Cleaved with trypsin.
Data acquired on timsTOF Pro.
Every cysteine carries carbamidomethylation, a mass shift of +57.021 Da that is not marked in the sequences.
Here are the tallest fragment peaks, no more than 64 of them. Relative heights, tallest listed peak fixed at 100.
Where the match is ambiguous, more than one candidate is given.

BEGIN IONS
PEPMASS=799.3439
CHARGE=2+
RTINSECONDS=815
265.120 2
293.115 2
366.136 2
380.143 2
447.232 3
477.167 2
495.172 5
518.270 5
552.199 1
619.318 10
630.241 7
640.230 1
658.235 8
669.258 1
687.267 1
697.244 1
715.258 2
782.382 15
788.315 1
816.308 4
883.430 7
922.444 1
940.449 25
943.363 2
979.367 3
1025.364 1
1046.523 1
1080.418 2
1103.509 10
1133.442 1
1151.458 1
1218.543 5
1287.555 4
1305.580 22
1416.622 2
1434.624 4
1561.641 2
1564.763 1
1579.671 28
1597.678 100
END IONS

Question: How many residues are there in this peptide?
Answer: 14 residues.

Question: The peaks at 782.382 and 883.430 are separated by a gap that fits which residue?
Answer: Peak-to-peak difference 101.048; matches threonine (T), residue mass 101.048.

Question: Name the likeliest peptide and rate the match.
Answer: YESDYGTYTATGNR (0.99)

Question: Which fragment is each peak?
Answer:
  447.23 y4
  518.27 y5 +A
  619.32 y6 +T
  782.38 y7 +Y
  883.43 y8 +T
  940.45 y9 +G
  1103.51 y10 +Y
  1218.54 y11 +D
  1305.58 y12 +S
  1434.62 y13 +E
  293.12 b2 +YE
  380.14 b3 +S
  495.17 b4 +D
  658.24 b5 +Y
  715.26 b6 +G
  816.31 b7 +T
  979.37 b8 +Y
  1080.42 b9 +T
  1151.46 b10 +A
  922.44 y9-H2O
  1287.56 y12-H2O
  1416.62 y13-H2O
  477.17 b4-H2O
  640.23 b5-H2O
  697.24 b6-H2O
  1133.44 b10-H2O
  265.12 a2
  630.24 a5
  687.27 a6
  788.32 a7
  1597.68 precursor

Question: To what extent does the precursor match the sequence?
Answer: Taking 799.3419 as the calculated m/z, the error equals +2.5 ppm.

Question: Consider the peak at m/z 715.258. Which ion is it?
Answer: The annotation at m/z 715.258 is b6, which stands for the first 6 residues (YESDYG), charge 1+.

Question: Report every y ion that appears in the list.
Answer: y4, y5, y6, y7, y8, y9, y10, y11, y12 and y13.

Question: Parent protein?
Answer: Uncharacterized protein (AM587_10004091, A0A0W8DUP0), residues 218 to 231; number of other genes with the same peptide: 4.